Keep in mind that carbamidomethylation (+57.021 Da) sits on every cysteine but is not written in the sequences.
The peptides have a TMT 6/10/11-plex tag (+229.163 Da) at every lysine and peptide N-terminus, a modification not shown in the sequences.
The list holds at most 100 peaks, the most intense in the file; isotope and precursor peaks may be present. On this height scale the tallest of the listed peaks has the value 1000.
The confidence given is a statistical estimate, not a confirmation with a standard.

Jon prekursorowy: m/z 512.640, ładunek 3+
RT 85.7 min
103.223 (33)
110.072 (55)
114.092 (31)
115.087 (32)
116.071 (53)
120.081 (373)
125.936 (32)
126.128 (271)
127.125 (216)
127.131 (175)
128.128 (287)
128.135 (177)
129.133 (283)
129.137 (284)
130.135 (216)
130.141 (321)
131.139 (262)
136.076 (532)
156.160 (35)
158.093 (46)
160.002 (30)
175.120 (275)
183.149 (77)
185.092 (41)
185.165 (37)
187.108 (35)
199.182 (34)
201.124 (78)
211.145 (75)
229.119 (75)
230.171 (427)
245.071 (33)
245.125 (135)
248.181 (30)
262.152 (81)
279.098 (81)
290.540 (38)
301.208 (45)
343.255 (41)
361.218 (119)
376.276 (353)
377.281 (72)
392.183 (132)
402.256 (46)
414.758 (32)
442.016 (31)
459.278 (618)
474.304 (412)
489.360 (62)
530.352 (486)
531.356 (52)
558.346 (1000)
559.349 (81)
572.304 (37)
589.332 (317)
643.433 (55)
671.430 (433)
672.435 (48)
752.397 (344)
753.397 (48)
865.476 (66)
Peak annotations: reporter ion 126.13, reporter ion 127.13, reporter ion 127.13, reporter ion 128.13, reporter ion 128.14, reporter ion 129.13, reporter ion 129.14, reporter ion 130.14, reporter ion 130.14, reporter ion 131.14, immonium Y 136.08, y1-NH3 158.09, y1 175.12, int. VS 187.11, int. DL-CO 201.12, int. DL 229.12, whole tag 230.17, y2-NH3 245.13, y2 262.15, int. YD 279.10, b1 301.21, y3 361.22, int. LYD 392.18, b2 402.26, b3 459.28, y4 474.30, a4 530.35, a4 iso1 531.36, b4 558.35, b4 iso1 559.35, y5-NH3 572.30, y5 589.33, a5 643.43, b5 671.43, b5 iso1 672.44, y6 752.40, y6 iso1 753.40, y7 865.48
Call: ATGVLLYDLVSR - almost certain, 99%
Molecular formula: C67[13C]4H119N16[15N]O20
Explained intensity: 84%
Bonds covered: 11 of 11
Species: Mus musculus
Measured neutral mass: 1534.898 Da
Order not fixed by the main ion series: none

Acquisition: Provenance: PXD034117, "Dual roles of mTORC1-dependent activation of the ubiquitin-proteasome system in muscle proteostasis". The sample comes from Mus musculus. Conditions of this sample: material: skeletal muscle. The proteins had been digested by trypsin. Acquisition instrument: Q Exactive HF.